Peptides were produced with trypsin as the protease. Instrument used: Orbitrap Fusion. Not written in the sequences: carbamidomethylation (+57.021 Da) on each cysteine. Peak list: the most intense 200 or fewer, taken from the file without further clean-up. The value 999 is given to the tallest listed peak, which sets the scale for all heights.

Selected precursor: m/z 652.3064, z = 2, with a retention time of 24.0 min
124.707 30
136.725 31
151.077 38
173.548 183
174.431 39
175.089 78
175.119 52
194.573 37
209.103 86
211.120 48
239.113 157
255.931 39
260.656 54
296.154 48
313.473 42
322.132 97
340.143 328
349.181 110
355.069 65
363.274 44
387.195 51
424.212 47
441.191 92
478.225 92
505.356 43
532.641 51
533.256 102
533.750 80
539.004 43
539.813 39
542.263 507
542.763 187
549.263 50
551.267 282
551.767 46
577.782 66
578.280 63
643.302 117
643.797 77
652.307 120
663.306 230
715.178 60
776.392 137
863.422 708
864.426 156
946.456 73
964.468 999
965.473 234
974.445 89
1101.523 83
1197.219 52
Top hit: MAHTSLNAESSR [high, 99%]
Mods: none | Elemental formula: C51H86N18O20S | Calculated monoisotopic mass: 1302.5986 Da | Matched intensity: 79% | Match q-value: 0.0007 | Residues the ladder does not order: M1-A2
Ion assignments: 964.468 is y9, 863.422 is y8, 542.263 is y10-H2O^2, 340.143 is b3, 551.267 is y10^2, 965.473 is y9 M+1, 663.306 is y6, 542.763 is y10-H2O^2 M+1, 239.113 is int(HT), 864.426 is y8 M+1, 776.392 is y7, 652.307 is prec^2, 643.302 is prec-H2O^2, 349.181 is y3, 322.132 is b3-H2O, 478.225 is y4, 441.191 is b4, 209.103 is int(AH), 1101.523 is y10, 175.089 is a2, 946.456 is y9-H2O, 577.782 is y11-H2O^2, 578.280 is y11-H2O^2 M+1, 175.119 is y1, 549.263 is y5, 211.120 is int(HT-CO), 551.767 is y10^2 M+1